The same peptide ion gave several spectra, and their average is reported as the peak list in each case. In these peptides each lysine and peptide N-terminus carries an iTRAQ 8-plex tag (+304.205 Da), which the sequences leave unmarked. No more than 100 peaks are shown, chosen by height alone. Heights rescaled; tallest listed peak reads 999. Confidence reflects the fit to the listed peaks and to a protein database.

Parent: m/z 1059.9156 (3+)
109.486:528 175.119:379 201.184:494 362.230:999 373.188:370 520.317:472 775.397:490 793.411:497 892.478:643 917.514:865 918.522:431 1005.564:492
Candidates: {"GWGTSVIVGVAASGQEISTRPFQLVTGR": "60%"}
Assignments: 175.12 y1 | 362.23 b1 | 373.19 PFQ internal | 520.32 a2 | 775.40 b5-H2O | 793.41 b5 | 892.48 b6 | 917.51 y8 | 918.52 y8 M+1 | 1005.56 b7

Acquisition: Organism of origin: Arabidopsis thaliana. Fragmentation: HCD.